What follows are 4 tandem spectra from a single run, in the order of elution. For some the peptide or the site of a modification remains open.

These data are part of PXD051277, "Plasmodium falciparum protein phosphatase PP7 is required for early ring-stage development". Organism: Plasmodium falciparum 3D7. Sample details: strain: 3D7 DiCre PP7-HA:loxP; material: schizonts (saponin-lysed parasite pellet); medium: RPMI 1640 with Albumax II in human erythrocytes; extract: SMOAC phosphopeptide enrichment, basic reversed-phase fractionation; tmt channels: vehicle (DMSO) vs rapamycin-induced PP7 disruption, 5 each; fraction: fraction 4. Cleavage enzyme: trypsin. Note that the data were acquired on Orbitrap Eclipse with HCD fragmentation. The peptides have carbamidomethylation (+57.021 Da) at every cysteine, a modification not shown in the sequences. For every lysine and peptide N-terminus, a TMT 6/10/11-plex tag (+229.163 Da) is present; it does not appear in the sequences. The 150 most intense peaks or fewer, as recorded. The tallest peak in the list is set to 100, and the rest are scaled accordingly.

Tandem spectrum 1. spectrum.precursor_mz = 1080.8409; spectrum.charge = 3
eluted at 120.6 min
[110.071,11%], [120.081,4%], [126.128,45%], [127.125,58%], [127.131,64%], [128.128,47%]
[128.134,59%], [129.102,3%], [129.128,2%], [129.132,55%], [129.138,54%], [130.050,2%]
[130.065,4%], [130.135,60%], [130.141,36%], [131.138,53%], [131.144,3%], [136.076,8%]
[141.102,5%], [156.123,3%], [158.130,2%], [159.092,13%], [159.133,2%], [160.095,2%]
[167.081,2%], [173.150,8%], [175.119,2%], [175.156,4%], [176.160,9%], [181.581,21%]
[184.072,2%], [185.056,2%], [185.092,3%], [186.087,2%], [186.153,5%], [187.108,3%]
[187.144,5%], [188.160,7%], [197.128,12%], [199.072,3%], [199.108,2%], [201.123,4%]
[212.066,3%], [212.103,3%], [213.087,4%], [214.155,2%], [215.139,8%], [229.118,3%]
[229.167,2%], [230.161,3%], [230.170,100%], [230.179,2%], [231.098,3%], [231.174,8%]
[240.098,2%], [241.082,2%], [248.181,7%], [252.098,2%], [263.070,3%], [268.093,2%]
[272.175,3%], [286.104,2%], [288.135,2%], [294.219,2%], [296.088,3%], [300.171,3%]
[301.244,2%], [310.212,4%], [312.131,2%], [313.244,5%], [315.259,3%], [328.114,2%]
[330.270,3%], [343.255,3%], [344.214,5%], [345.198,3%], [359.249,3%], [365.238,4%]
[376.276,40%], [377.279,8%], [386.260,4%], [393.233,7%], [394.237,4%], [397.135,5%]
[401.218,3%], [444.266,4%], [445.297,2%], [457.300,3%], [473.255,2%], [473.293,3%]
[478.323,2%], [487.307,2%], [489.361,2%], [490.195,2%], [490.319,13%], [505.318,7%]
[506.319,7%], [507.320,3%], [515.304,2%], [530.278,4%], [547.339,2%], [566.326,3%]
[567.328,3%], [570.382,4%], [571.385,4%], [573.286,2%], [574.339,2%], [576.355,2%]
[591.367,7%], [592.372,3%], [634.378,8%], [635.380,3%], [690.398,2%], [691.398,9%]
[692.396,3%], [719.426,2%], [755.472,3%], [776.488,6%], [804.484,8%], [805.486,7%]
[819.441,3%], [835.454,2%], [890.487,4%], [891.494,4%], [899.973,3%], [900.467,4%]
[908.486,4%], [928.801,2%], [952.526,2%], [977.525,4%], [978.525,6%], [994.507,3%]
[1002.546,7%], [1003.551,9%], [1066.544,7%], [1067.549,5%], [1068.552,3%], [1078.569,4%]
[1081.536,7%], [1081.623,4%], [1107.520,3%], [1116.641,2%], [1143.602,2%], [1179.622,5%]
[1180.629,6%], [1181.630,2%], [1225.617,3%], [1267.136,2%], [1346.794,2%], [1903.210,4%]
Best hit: YIQGIM[Oxidation]DIES[Phospho]DTEQITTSGNQTNK (confidence 35%) / YIQGIM[Oxidation]DIESDTEQIT[Phospho]TSGNQTNK (confidence 25%) / YIQGIM[Oxidation]DIESDT[Phospho]EQITTSGNQTNK (confidence 25%)
Localization is not certain.
From protein: Uncharacterized protein (PF3D7_1346500, A0A5K1K8P9)
Species: Plasmodium falciparum
Labelled peaks for the first candidate: 126.13 = tag reporter, 127.13 = tag reporter, 127.13 = tag reporter, 128.13 = tag reporter, 128.13 = tag reporter, 129.13 = tag reporter, 129.13 = tag reporter, 129.14 = tag reporter, 130.14 = tag reporter, 130.14 = tag reporter, 131.14 = tag reporter, 131.14 = tag reporter, 136.08 = Imm-Y, 230.17 = whole tag, 231.17 = whole tag 13C, 359.25 = y1-NH3, 365.24 = a1, 376.28 = y1, 377.28 = y1 13C, 393.23 = b1, 394.24 = b1 13C, 473.29 = y2-NH3, 478.32 = a2, 490.32 = y2, 506.32 = b2, 507.32 = b2 13C, 574.34 = y3-NH3, 591.37 = y3, 592.37 = y3 13C, 634.38 = b3, 635.38 = b3 13C, 691.40 = b4, 692.40 = b4 13C, 719.43 = y4, 776.49 = a5, 804.48 = b5, 805.49 = b5 13C, 890.49 = y6, 891.49 = y6 13C, 977.53 = y7, 1002.55 = b7-CH4SO, 1066.54 = b7, 1067.55 = b7 13C, 1068.55 = b7 13C2, 1078.57 = y8, 1179.62 = b8, 1180.63 = b8 13C, 1181.63 = b8 13C2

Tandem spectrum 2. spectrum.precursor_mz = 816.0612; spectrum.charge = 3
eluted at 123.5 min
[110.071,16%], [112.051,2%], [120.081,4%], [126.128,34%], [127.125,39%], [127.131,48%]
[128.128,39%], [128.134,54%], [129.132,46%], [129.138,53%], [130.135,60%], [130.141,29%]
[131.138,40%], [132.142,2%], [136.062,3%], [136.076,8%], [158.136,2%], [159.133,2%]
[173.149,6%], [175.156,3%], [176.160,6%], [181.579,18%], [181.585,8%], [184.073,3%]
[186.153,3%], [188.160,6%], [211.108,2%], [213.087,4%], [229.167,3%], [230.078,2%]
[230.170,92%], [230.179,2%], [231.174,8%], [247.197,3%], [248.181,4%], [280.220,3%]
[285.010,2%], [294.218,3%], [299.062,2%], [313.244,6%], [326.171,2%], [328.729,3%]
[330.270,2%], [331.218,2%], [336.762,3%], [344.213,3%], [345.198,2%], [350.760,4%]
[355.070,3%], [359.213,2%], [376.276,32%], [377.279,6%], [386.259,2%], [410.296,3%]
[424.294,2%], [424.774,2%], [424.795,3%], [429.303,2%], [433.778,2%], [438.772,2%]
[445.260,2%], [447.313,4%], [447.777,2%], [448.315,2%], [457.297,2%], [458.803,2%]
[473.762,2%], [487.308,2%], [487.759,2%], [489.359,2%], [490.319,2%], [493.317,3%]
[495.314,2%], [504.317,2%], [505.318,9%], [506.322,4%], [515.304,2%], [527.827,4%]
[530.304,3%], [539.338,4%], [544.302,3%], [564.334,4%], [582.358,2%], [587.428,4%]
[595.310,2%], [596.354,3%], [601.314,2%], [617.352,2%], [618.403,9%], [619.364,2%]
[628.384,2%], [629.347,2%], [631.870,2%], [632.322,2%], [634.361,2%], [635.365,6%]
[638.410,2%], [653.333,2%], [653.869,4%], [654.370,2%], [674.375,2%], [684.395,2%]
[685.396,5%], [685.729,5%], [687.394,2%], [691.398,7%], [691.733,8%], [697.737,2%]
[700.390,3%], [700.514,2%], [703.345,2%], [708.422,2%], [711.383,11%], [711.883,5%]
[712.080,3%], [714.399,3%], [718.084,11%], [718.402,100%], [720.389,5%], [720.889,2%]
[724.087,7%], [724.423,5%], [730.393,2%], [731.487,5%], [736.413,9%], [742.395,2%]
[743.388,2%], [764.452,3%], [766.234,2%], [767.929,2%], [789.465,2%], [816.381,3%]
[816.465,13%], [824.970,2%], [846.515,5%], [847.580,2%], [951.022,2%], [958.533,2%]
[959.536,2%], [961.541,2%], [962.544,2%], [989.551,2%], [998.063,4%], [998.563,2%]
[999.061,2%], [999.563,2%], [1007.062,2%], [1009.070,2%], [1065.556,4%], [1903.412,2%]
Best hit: KLFS[Phospho]S[Phospho]S[Phospho]HDDILEK (confidence 95%)
PTMs: phosphorylation on S4, phosphorylation on S5 and phosphorylation on S6
Calculated mass: 2445.1604 Da
Bonds covered: 9 of 12
From protein: Phosphatidylinositol 4-kinase, putative (PF3D7_0419900, B9ZSJ6)
Species: Plasmodium falciparum
Labelled peaks: 110.07 = Imm-H, 120.08 = Imm-F, 126.13 = tag reporter, 127.13 = tag reporter, 127.13 = tag reporter, 128.13 = tag reporter, 128.13 = tag reporter, 129.13 = tag reporter, 129.14 = tag reporter, 130.14 = tag reporter, 130.14 = tag reporter, 131.14 = tag reporter, 132.14 = tag reporter 13C, 230.17 = whole tag, 231.17 = whole tag 13C, 294.22 = b1^2+, 350.76 = b2^2+, 376.28 = y1, 377.28 = y1 13C, 424.29 = b3^2+, 458.80 = b4-H3PO4^2+, 487.31 = y2-H2O, 505.32 = y2, 506.32 = y2 13C, 587.43 = b1, 618.40 = y3, 700.51 = b2, 731.49 = y4, 846.52 = y5, 847.58 = b3, 961.54 = y6, 962.54 = y6 13C

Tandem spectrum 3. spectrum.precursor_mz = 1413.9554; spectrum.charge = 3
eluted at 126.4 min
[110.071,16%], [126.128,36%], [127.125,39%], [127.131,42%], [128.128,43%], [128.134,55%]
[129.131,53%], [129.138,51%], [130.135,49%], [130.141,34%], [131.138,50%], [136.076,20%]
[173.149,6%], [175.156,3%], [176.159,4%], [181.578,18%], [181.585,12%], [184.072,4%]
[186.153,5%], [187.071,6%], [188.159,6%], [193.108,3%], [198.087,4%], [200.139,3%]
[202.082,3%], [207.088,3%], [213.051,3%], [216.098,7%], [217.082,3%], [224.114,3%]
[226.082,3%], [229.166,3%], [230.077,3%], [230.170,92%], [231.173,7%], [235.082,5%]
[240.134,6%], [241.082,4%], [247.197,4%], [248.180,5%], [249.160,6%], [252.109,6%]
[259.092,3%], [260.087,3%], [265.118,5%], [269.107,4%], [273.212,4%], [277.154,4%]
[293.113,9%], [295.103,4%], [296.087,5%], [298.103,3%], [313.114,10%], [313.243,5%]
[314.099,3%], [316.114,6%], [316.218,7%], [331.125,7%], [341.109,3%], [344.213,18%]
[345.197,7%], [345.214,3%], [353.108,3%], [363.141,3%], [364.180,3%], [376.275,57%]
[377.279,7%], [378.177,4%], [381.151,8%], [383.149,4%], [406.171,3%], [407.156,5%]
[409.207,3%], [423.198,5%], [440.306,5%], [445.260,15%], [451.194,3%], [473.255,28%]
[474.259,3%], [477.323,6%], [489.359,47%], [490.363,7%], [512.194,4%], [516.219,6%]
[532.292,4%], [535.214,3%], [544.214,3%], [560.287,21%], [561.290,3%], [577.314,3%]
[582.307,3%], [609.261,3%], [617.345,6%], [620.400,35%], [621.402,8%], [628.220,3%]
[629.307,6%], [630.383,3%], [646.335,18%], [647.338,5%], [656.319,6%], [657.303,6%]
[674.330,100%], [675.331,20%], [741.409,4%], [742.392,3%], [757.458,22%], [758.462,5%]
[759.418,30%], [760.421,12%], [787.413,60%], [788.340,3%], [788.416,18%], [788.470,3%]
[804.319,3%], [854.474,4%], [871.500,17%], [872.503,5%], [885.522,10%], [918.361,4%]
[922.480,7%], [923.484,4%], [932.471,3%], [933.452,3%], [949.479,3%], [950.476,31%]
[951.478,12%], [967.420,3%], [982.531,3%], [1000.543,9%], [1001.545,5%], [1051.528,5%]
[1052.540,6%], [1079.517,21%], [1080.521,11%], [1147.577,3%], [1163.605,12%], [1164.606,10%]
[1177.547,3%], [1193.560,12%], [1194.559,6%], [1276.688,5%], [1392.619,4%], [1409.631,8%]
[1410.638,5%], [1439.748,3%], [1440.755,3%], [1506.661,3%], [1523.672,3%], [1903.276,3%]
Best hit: NESNIYENTDNTLS[Phospho]GIS[Phospho]NEGEEYIYENHMLK at M+1 (confidence 30%) / NESNIYENTDNT[Phospho]LSGIS[Phospho]NEGEEYIYENHMLK at M+1 (confidence 30%) / NESNIYENTDNT[Phospho]LS[Phospho]GISNEGEEYIYENHMLK at M+1 (confidence 30%)
Localization is not certain.
From protein: CID domain-containing protein (PF3D7_1140800, Q8IHV7)
Species: Plasmodium falciparum
Labelled peaks for the first candidate: 110.07 = Imm-H, 126.13 = tag reporter, 127.13 = tag reporter, 127.13 = tag reporter, 128.13 = tag reporter, 128.13 = tag reporter, 129.13 = tag reporter, 129.14 = tag reporter, 130.14 = tag reporter, 130.14 = tag reporter, 131.14 = tag reporter, 136.08 = Imm-Y, 184.07 = int. SN-H2O, 187.07 = int. EG, 198.09 = int. NT-H2O, 202.08 = int. SN, 216.10 = int. NT, 217.08 = int. ES, 224.11 = int. NH-CO, 230.08 = int. DN, 230.17 = whole tag, 231.17 = whole tag 13C, 241.08 = int. EE-H2O, 249.16 = int. IY-CO, 252.11 = int. NH, 259.09 = int. EE, 265.12 = int. YE-CO, 269.11 = int. HM, 277.15 = int. IY, 293.11 = int. YE, 298.10 = int. EGE-H2O, 313.11 = int. ESN-H2O, 316.11 = int. EGE, 316.22 = a1, 331.13 = int. ESN, 344.21 = b1, 345.21 = b1 13C, 363.14 = int. ENH-H2O, 376.28 = y1, 377.28 = y1 13C, 381.15 = int. ENH, 383.15 = int. NHM, 407.16 = int. YEN, 445.26 = a2, 451.19 = int. LS[Phospho]GI, 473.26 = b2, 474.26 = b2 13C, 489.36 = y2, 490.36 = y2 13C, 512.19 = int. ENHM, 532.29 = a3, 544.21 = int. YENH, 560.29 = b3, 561.29 = b3 13C, 582.31 = y7^2+, 620.40 = y3, 621.40 = y3 13C, 646.34 = a4, 647.34 = a4 13C, 656.32 = b4-H2O, 657.30 = b4-NH3, 674.33 = b4, 675.33 = b4 13C, 757.46 = y4, 758.46 = y4 13C, 759.42 = a5, 760.42 = a5 13C, 787.41 = b5, 788.42 = b5 13C, 854.47 = y5-NH3, 871.50 = y5, 872.50 = y5 13C, 922.48 = a6, 923.48 = a6 13C, 932.47 = b6-H2O, 933.45 = b6-NH3, 950.48 = b6, 951.48 = b6 13C, 982.53 = y6-H2O, 1000.54 = y6, 1001.55 = y6 13C, 1051.53 = a7, 1052.54 = a7 13C, 1079.52 = b7, 1080.52 = b7 13C, 1163.61 = y7, 1164.61 = y7 13C, 1193.56 = b8, 1194.56 = b8 13C, 1276.69 = y8, 1392.62 = b10-NH3, 1409.63 = b10, 1410.64 = b10 13C, 1439.75 = y9, 1440.76 = y9 13C, 1506.66 = b11-NH3, 1523.67 = b11

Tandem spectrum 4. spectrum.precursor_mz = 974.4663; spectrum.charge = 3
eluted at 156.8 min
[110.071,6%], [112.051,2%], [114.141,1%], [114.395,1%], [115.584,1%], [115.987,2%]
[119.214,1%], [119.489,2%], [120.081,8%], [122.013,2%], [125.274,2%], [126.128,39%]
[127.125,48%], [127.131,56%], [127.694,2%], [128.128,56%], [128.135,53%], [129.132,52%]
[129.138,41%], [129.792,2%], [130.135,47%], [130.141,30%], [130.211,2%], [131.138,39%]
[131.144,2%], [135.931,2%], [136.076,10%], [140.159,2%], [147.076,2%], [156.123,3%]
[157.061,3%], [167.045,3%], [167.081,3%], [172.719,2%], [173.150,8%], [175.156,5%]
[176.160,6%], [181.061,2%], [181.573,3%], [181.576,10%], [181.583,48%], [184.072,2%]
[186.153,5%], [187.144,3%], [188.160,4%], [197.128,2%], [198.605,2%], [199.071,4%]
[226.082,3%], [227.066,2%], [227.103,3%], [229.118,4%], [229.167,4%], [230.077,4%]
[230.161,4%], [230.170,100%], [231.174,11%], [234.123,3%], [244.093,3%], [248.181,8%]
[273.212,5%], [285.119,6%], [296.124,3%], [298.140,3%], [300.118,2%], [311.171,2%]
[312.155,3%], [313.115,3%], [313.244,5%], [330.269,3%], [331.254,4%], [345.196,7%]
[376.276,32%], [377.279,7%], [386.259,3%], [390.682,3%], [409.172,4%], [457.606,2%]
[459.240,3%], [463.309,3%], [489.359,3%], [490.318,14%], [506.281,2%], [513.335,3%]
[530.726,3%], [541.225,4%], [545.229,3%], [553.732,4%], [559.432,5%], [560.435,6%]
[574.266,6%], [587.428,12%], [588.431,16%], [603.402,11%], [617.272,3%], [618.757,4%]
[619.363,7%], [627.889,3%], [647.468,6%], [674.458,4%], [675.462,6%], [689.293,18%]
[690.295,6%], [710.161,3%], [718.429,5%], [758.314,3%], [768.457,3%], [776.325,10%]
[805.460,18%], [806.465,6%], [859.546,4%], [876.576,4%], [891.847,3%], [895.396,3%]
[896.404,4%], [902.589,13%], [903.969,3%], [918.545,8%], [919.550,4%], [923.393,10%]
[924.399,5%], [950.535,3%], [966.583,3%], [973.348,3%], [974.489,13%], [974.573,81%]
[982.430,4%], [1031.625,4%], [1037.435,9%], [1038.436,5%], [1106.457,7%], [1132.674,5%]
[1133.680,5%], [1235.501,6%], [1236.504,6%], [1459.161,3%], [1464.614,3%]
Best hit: DNDDSFNS[Phospho]ELDNITILSDLNK at M+1 (confidence 98%)
PTMs: phosphorylation on S8
Calculated mass: 2919.3792 Da
Bonds covered: 15 of 20
From protein: Uncharacterized protein (PF3D7_1405000, Q8IM44)
Species: Plasmodium falciparum
Labelled peaks: 120.08 = Imm-F, 126.13 = tag reporter, 127.13 = tag reporter, 127.13 = tag reporter, 128.13 = tag reporter, 128.14 = tag reporter, 129.13 = tag reporter, 129.14 = tag reporter, 130.14 = tag reporter, 130.14 = tag reporter, 131.14 = tag reporter, 131.14 = tag reporter, 230.17 = whole tag, 231.17 = whole tag 13C, 345.20 = b1, 376.28 = y1, 377.28 = y1 13C, 459.24 = b2, 490.32 = y2, 574.27 = b3, 603.40 = y3, 689.29 = b4, 690.30 = b4 13C, 718.43 = y4, 758.31 = b5-H2O, 776.33 = b5, 805.46 = y5, 806.47 = y5 13C, 895.40 = a6, 896.40 = a6 13C, 918.55 = y6, 919.55 = y6 13C, 923.39 = b6, 924.40 = b6 13C, 1031.63 = y7, 1037.44 = b7, 1038.44 = b7 13C, 1106.46 = b8-H3PO4, 1132.67 = y8, 1133.68 = y8 13C, 1235.50 = b9-H3PO4, 1236.50 = b9-H3PO4 13C